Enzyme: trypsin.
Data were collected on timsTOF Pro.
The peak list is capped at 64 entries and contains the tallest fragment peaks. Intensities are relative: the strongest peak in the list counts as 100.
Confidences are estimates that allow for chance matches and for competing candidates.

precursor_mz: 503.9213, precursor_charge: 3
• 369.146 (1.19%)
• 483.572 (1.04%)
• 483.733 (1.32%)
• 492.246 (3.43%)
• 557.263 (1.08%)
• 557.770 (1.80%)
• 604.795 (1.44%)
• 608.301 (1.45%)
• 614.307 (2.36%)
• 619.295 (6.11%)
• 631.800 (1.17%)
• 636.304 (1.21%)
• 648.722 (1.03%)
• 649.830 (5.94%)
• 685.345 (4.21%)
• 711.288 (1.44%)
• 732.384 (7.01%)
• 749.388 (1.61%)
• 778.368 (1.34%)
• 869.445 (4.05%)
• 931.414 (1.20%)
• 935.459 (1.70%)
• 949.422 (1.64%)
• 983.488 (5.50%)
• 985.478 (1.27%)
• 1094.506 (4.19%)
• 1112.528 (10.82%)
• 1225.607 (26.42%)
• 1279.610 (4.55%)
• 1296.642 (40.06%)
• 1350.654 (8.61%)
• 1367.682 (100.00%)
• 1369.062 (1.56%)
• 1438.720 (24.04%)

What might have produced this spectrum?
AAAALENHLDSLER (confidence 99%)

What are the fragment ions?
* 483.733 = y8-NH3++
* 492.246 = y8++
* 604.795 = y10-NH3++
* 619.295 = y5+
* 732.384 = y6+
* 869.445 = y7+
* 983.488 = y8+
* 1094.506 = y9-H2O+
* 1112.528 = y9+
* 1225.607 = y10+
* 1279.610 = y11-NH3+
* 1296.642 = y11+
* 1350.654 = y12-NH3+
* 1367.682 = y12+
* 1438.720 = y13+